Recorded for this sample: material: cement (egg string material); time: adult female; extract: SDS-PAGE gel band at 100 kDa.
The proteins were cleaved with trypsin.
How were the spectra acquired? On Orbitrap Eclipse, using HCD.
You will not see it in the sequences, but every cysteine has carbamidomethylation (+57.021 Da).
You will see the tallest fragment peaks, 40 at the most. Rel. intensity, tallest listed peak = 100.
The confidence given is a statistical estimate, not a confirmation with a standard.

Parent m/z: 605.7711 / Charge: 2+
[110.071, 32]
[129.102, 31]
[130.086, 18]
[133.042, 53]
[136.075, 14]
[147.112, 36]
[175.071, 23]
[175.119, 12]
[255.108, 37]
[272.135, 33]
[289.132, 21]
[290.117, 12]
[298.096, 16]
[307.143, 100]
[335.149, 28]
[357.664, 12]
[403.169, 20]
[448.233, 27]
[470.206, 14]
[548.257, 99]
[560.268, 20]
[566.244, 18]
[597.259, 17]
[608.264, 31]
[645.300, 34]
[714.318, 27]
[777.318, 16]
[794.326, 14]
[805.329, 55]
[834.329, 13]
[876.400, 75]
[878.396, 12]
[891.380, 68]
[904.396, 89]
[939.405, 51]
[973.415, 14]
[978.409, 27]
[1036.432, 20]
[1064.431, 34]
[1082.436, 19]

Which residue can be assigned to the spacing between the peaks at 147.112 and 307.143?
Spacing 160.031 -> cysteine (C) with carbamidomethylation, residue mass 160.031.

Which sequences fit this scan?
DRPFECVCK [near certain, 99%]

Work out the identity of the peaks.
y1-H2O 129.102; y1-NH3 130.086; C(cam) immonium 133.042; y1 147.112; b2-NH3 255.108; b2 272.135; y2-H2O 289.132; y2-NH3 290.117; y2 307.143; b6²⁺ 403.169; y7²⁺ 470.206; y8²⁺ 548.257; y4 566.244; precursor-NH3²⁺ 597.259; b5 645.300; b6 805.329; a7 876.400; b7 904.396; y7 939.405; a8 1036.432; b8 1064.431

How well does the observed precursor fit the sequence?
Calculation gives m/z 605.7708, hence an error of +0.5 ppm.